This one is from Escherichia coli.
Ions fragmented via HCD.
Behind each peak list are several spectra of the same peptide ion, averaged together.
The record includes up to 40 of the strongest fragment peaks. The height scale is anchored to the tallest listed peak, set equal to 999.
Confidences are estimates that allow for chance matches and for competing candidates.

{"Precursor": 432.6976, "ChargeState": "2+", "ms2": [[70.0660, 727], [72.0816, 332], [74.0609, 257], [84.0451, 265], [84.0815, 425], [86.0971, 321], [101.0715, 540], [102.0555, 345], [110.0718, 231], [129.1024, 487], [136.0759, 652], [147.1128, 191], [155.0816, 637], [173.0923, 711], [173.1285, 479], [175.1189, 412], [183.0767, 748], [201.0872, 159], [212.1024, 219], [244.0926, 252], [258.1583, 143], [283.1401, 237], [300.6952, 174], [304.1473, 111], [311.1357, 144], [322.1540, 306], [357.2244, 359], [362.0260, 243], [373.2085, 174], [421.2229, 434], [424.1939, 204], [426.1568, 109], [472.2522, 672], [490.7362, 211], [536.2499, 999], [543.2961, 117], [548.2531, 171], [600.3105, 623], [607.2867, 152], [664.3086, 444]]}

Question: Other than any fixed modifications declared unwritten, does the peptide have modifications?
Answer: Yes, the peptide carries oxidation on M7.

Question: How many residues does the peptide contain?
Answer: The peptide has 8 residues.

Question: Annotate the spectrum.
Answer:
y1 175.1189
y2 322.1540
y3 421.2229
y4 536.2499
y5 607.2867
y5(2+) 304.1473
y6 664.3086
b2 201.0872
y2-CH4SO 258.1583
y3-CH4SO 357.2244
y4-CH4SO 472.2522
y5-CH4SO 543.2961
y6-CH4SO 600.3105
b2-H2O 183.0767
b4-H2O 311.1357
a1 102.0555
a2 173.0923
internal GAD 244.0926
imm V 72.0816
imm E-H2O 84.0451

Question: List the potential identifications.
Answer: EAGADVM[+15.9949]R - high, 99%

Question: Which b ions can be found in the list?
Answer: b2.